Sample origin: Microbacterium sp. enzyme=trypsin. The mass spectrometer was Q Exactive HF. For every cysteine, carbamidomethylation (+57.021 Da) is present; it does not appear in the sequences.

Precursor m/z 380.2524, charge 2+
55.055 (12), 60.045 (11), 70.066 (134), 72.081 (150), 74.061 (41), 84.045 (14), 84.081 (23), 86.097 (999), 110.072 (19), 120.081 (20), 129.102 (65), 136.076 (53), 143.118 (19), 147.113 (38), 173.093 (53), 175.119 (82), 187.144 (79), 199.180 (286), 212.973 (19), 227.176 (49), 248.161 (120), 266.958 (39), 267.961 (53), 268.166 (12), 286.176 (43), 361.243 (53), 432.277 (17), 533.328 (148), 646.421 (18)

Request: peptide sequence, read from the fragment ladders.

Precursor at m/z 380.2524 and 2+, hence neutral mass 758.490 Da.

We read the y series from the C-terminus, starting from water plus a proton (19.018):
y1 147.113: +128.095 = K
y2 248.161: +101.048 = T
y3 361.243: +113.082 = L/I
y4 432.277: +71.034 = A
y5 533.328: +101.051 = T
Interval from the last y ion to the full peptide (MH+): 226.17 = a mass that would fit L/I + L/I

Putting the steps together: (226.17 Da)TALTK. This is not a full sequence. Any L could be I.

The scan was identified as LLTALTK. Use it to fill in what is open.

226.17: LL, 226.168 by calculation
Whole peptide: calculated 758.490 Da, measured 758.490.

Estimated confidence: 0.99
What each peak is: immonium T (74.061), immonium K-NH3 (84.081), immonium L/I (86.097), y1-H2O (129.102), y1 (147.113), TA internal (173.093), a2 (199.180), b2 (227.176), y2 (248.161), LTA-H2O internal (268.166), LTA internal (286.176), y3 (361.243), y4 (432.277), y5 (533.328)